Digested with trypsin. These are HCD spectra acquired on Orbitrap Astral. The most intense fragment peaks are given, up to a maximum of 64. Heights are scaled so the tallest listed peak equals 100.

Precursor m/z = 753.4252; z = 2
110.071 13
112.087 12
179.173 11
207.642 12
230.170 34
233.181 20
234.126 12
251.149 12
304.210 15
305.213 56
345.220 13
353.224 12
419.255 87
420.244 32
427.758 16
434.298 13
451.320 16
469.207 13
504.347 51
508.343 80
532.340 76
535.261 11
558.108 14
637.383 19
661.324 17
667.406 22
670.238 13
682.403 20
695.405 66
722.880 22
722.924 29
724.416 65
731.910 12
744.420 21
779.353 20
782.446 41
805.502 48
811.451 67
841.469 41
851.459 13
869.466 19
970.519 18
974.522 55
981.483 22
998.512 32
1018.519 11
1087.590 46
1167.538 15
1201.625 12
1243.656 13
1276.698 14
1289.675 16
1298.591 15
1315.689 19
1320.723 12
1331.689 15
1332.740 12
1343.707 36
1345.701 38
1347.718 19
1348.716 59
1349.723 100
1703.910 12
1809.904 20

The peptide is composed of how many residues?
A total of 8 residues.

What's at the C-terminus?
K (lysine).

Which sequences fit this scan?
(tmtpro)-NLYSSEGK(tmtpro)
Probability: 99%

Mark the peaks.
451.32 -> y1, 508.34 -> y2, 637.38 -> y3, 724.42 -> y4, 811.45 -> y5, 974.52 -> y6, 1087.59 -> y7, 419.26 -> b1, 532.34 -> b2, 695.41 -> b3, 782.45 -> b4, 869.47 -> b5, 998.51 -> b6, 434.30 -> y1-NH3, 851.46 -> b5-H2O, 981.48 -> b6-NH3, 504.35 -> a2, 667.41 -> a3, 841.47 -> a5, 970.52 -> a6, 744.42 -> prec-H2O²⁺, 305.21 -> whole tag

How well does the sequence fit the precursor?
Compared with the calculated m/z (753.4264), the error amounts to -1.6 ppm.